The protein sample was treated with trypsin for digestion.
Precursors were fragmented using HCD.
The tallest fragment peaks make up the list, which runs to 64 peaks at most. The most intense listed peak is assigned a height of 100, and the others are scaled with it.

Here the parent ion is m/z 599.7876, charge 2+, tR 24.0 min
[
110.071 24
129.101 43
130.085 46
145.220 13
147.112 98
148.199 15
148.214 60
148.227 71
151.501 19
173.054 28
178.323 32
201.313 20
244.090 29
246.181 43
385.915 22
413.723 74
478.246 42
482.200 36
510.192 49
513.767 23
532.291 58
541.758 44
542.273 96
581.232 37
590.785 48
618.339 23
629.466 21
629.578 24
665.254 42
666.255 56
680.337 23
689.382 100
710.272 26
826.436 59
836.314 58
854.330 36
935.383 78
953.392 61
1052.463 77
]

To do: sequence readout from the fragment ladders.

The precursor is at m/z 599.7876, its charge is 2+, and its neutral mass is 1197.561 Da.

The y ladder begins at 19.018 (water plus a proton) and is read from the C-terminus:
y1 147.112: +128.094 = K
y2 246.181: +99.069 = V
y? 618.339: +372.158 = a mass that would fit W + W
y? 689.382: +71.043 = A
y? 826.436: +137.054 = H
Between the last y ion and the whole peptide (MH+): 372.13 = a gap of unknown composition

Here is the b series, read from the N-terminus and starting from a proton (1.007):
b2 173.054: +172.047 = a gap consistent with D + G
b3 244.090: +71.036 = A
b5 510.192: +266.102 = a gap consistent with E + H
b6 581.232: +71.040 = A
b7 710.272: +129.040 = E
b9 854.330: +144.058 = a gap consistent with G + S
b10 953.392: +99.062 = V
b11 1052.463: +99.071 = V
Last b ion to MH+ minus water: 128.09 = K

Between the cleavages of b 244.090 and y 826.436, by the precursor mass: 129.05 = E

These singly charged ions give only part of the sequence: [gap 172.047]AEHAE[gap 144.058]VVK.

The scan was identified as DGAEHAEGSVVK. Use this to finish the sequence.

- DG: calculated 172.048, observed 172.047
- GS: calculated 144.053, observed 144.058
Total: 1197.563 Da calculated, 1197.561 Da from the precursor.

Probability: 99%
Identified fragments:
147.112 y1
246.181 y2
618.339 y6
689.382 y7
826.436 y8
413.723 y8++
478.246 y9++
513.767 y10++
542.273 y11++
173.054 b2
244.090 b3
510.192 b5
581.232 b6
710.272 b7
854.330 b9
953.392 b10
1052.463 b11
129.101 y1-H2O
130.085 y1-NH3
836.314 b9-H2O
935.383 b10-H2O
482.200 a5
590.785 prec-H2O++
110.071 immonium H